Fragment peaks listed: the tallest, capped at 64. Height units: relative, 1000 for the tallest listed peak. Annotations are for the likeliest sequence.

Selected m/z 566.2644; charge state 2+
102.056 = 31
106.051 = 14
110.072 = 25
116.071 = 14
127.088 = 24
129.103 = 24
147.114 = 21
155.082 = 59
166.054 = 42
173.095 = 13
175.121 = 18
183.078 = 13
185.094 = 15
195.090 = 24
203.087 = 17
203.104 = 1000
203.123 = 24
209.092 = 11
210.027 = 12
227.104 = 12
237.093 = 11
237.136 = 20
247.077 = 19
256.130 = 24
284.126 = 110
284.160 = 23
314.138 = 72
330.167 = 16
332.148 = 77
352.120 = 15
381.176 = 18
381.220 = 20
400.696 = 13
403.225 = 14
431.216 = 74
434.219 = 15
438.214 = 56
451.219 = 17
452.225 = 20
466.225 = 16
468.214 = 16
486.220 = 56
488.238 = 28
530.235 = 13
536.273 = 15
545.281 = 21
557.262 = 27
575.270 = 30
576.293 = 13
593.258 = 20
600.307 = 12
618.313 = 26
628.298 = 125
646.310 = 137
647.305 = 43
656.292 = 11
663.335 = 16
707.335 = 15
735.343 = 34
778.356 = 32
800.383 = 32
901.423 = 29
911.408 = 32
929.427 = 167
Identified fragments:
mz,ion
106.051,y1
203.104,y2
486.220,y5
557.262,y6
195.090,b2
332.148,b3
431.216,b4
488.238,b5
575.270,b6
646.310,b7
800.383,b9
400.696,b9^2
929.427,b10
185.094,y2-H2O
468.214,y5-H2O
314.138,b3-H2O
628.298,b7-H2O
911.408,b10-H2O
403.225,a4
618.313,a7
127.088,PG-CO internal
155.082,PG internal
209.092,EP-H2O internal
227.104,EP internal
237.136,HV internal
256.130,SAP internal
284.126,PGE internal
381.176,PGEP internal
102.056,Imm-E
110.072,Imm-H
Candidate sequences:
* GHHVGSAPGEPS (99%)
Mods: none
Elemental formula: C47H70N16O17
Monoisotopic mass: 1130.5105 Da
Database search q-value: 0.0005
Protein: RRM domain-containing protein (AXG93_4324s1470, A0A176W012)
Protein positions: 705-716
Cleavage: one end was not made by the enzyme

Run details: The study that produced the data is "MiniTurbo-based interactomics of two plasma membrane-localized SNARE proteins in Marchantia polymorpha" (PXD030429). Organism(s): Marchantia polymorpha. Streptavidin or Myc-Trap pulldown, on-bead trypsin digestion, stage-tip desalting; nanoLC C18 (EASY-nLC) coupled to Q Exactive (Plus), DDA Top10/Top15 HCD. Proteolysis: trypsin. Setup: Q Exactive, HCD.